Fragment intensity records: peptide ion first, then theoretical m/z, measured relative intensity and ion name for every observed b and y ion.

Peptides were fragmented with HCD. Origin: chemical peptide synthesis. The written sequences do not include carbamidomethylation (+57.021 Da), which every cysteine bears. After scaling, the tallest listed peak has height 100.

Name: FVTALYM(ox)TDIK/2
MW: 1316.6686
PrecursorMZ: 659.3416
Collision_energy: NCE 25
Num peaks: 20
147.113 9 y1+
247.144 85 b2+
260.197 15 y2+
348.192 26 b3+
375.224 3 y3+
419.229 15 b4+
450.231 13 y7++
476.271 8 y4+
485.749 2 y8++
532.313 10 b5+
536.273 28 y9++
585.807 2 y10++
623.307 17 y5+
695.376 2 b6+
786.370 65 y6+
899.454 44 y7+
970.491 31 y8+
1058.486 2 b9+
1071.539 100 y9+
1170.608 3 y10+

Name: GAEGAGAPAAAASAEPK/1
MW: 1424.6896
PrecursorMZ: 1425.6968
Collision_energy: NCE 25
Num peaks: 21
244.166 3 y2+
444.245 3 y4+
514.226 7 b7+
531.277 13 y5+
602.314 21 y6+
673.352 17 y7+
682.315 6 b9+
744.389 14 y8+
753.353 11 b10+
824.390 15 b11+
895.427 20 b12+
912.479 71 y10+
982.459 13 b13+
983.516 8 y11+
1040.537 15 y12+
1053.496 21 b14+
1111.574 6 y13+
1168.596 23 y14+
1182.539 100 b15+
1279.591 2 b16+
1297.638 8 y15+

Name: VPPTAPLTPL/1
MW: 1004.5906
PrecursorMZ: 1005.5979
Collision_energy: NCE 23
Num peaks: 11
197.128 2 b2+
229.155 3 y2+
330.202 2 y3+
466.266 20 b5+
540.339 46 y5+
563.319 2 b6+
611.376 8 y6+
676.403 14 b7+
777.451 100 b8+
809.477 9 y8+
906.529 16 y9+

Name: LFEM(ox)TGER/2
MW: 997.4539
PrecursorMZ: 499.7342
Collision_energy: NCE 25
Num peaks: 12
175.119 3 y1+
261.160 33 b2+
304.162 2 y2+
361.183 9 y3+
369.658 9 y6++
390.202 6 b3+
443.192 33 y7++
462.231 14 y4+
537.238 3 b4+
609.266 22 y5+
738.309 100 y6+
885.377 31 y7+

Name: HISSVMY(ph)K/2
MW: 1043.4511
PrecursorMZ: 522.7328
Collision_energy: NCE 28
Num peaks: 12
147.113 8 y1+
251.150 64 b2+
338.182 2 b3+
390.142 26 y2+
521.183 18 y3+
524.283 2 b5+
620.251 5 y4+
655.323 8 b6+
707.283 9 y5+
794.315 100 y6+
898.353 5 b7+
907.399 27 y7+

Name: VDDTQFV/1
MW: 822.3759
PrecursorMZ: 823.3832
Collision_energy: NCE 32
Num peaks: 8
118.086 33 y1+
215.103 63 b2+
265.155 24 y2+
330.130 100 b3+
393.213 10 y3+
431.177 96 b4+
559.236 53 b5+
706.304 20 b6+

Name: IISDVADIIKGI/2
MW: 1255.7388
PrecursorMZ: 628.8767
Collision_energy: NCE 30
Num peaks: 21
132.102 2 y1+
189.123 4 y2+
227.175 54 b2+
314.207 6 b3+
317.218 41 y3+
429.234 11 b4+
430.302 19 y4+
528.303 4 b5+
543.386 7 y5+
563.329 2 b11++
572.335 3 y11++
599.340 2 b6+
658.413 12 y6+
714.367 23 b7+
729.451 26 y7+
827.451 6 b8+
828.519 11 y8+
943.546 10 y9+
1030.578 100 y10+
1125.651 2 b11+
1143.662 11 y11+

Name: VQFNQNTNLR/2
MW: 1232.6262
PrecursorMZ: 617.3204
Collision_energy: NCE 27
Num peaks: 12
175.119 7 y1+
228.134 44 b2+
288.203 3 y2+
375.203 7 b3+
402.246 4 y3+
489.246 4 b4+
503.294 8 y4+
503.757 4 y8++
567.786 7 y9++
745.395 12 y6+
859.438 27 y7+
1006.506 100 y8+

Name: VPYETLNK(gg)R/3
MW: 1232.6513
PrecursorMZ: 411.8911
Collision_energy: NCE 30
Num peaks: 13
175.119 44 y1+
197.128 29 b2+
360.192 38 b3+
417.257 41 y2+
489.234 14 b4+
519.272 8 y7++
531.300 100 y3+
567.799 29 y8++
590.282 24 b5+
644.384 34 y4+
745.432 72 y5+
874.474 78 y6+
1037.537 46 y7+

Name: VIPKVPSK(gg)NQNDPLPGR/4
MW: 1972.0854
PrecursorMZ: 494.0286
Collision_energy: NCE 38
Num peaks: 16
165.100 5 y3++
175.119 18 y1+
213.160 12 b2+
232.140 7 y2+
270.169 5 y5++
329.193 95 y3+
442.277 7 y4+
537.376 1 b5+
539.330 100 y5+
654.357 4 y6+
670.339 1 y11++
718.866 6 y12++
768.400 8 y7+
896.458 2 y8+
1010.501 4 y9+
1339.671 1 y11+

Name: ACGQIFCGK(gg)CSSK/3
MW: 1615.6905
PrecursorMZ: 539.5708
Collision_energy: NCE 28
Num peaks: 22
147.113 15 y1+
232.075 42 b2+
234.145 4 y2+
289.096 3 b3+
321.177 8 y3+
362.176 3 y5++
390.687 5 y6++
417.155 12 b4+
470.702 23 y7++
481.208 18 y4+
530.239 24 b5+
544.237 38 y8++
600.779 29 y9++
664.808 13 y10++
677.308 6 b6+
693.319 100 y11++
723.345 8 y5+
773.334 25 y12++
780.367 49 y6+
940.398 53 y7+
1087.466 42 y8+
1200.550 12 y9+

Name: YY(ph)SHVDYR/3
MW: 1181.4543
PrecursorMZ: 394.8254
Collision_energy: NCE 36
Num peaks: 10
175.119 23 y1+
338.182 100 y2+
345.172 15 y5++
388.688 4 y6++
407.100 4 b2+
453.209 17 y3+
510.203 3 y7++
552.278 18 y4+
689.337 5 y5+
776.369 1 y6+

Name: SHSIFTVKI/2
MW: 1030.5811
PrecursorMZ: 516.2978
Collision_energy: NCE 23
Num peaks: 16
132.102 24 y1+
225.098 95 b2+
260.197 46 y2+
312.130 13 b3+
359.265 5 y3+
425.214 9 b4+
450.751 19 b8++
460.313 4 y4+
472.782 24 y8++
572.283 7 b5+
607.381 10 y5+
673.330 16 b6+
720.465 12 y6+
772.399 55 b7+
807.497 100 y7+
900.494 7 b8+